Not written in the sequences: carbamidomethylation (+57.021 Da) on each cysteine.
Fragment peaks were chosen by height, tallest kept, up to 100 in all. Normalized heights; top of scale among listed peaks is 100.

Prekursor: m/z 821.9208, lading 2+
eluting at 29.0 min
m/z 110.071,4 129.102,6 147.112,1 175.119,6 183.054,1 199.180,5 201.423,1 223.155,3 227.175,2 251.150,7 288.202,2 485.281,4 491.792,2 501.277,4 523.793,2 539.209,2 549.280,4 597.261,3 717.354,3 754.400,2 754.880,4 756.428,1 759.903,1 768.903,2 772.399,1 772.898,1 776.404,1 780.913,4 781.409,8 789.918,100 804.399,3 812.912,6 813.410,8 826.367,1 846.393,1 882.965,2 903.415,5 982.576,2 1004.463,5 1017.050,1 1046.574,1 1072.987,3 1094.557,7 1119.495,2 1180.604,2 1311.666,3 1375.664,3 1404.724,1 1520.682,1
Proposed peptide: HLSSGDLLRDNM(+15.99)LR, 0.90
Calculated monoisotopic mass: 1641.8257 Da
Share of listed intensity explained: 68%
Bond coverage: 5 of 13
From protein: GTP:AMP phosphotransferase AK3, mitochondrial (AK3, Q9UIJ7)
Residues: 35-48
Protein's organism: Homo sapiens
Stretches of unproven order: H1-L2, S3-D6, L7-D10, N11-M12
Fragment annotation: imm(H) (110.071), y1 (175.119), a2 (223.155), b2 (251.150), y2 (288.202), y4-CH4SO (485.281), y8-CH4SO(2+) (491.792), y8(2+) (523.793), y4 (549.280), b6 (597.261), prec-CH4SO(2+) (789.918), prec-H2O(2+) (812.912), prec-NH3(2+) (813.410), y8-CH4SO (982.576), y8 (1046.574), b10 (1094.557), y12-NH3 (1375.664), b13-CH4SO (1404.724)

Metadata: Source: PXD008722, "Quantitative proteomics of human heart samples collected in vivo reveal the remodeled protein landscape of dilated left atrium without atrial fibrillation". Material from Homo sapiens was analysed. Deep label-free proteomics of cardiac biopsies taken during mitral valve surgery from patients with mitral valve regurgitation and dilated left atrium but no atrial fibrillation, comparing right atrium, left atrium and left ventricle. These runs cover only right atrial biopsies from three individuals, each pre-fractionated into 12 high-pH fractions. Experimental condition: material: right atrium biopsy; clinical group: mitral valve regurgitation; fraction: 2. Protease for the digest: trypsin. The measurements used Q Exactive as the mass spectrometer and HCD for fragmentation.